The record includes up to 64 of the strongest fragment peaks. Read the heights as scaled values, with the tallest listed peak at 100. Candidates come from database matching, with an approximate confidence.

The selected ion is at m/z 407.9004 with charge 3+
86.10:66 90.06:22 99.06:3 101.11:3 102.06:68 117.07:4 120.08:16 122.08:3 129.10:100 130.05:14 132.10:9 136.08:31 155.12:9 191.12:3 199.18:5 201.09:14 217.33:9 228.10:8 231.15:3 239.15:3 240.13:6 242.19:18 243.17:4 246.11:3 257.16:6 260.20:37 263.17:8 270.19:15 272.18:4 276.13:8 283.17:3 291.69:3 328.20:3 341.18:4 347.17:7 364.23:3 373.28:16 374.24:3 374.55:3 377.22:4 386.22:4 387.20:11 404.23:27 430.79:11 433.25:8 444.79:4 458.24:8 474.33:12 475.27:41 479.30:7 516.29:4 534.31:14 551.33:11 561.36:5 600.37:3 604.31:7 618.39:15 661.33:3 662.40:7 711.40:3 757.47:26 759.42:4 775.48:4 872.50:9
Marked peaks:
* 132.10 = y1
* 260.20 = y2
* 373.28 = y3
* 474.33 = y4
* 561.36 = y5
* 618.39 = y6
* 257.16 = b2
* 404.23 = b3
* 475.27 = b4
* 604.31 = b5
* 661.33 = b6
* 242.19 = y2-H2O
* 243.17 = y2-NH3
* 272.18 = y5-H2O++
* 600.37 = y6-H2O
* 239.15 = b2-H2O
* 240.13 = b2-NH3
* 386.22 = b3-H2O
* 387.20 = b3-NH3
* 458.24 = b4-NH3
* 101.11 = a1
* 228.10 = int. GST-H2O
* 246.11 = int. GST
* 347.17 = int. QFA
* 86.10 = imm(L/I)
* 102.06 = imm(E)
* 120.08 = imm(F)
Peptide call: KQFAEGSTLKL
Posterior probability: 0.99
Competing matches: none close
Theoretical neutral mass: 1220.6765 Da; Share of listed intensity explained: 52%; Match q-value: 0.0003; Organism: Homo sapiens; Precursor neutral mass: 1220.679 Da; Stretches of unproven order: K1-Q2

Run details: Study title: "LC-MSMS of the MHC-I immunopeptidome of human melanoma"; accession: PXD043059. Sampled organism(s): Homo sapiens. Experimental condition: extract: MHC class I immunoprecipitated peptides. Sample preparation did not include digestion with a protease. Spectra were acquired on orbitrap.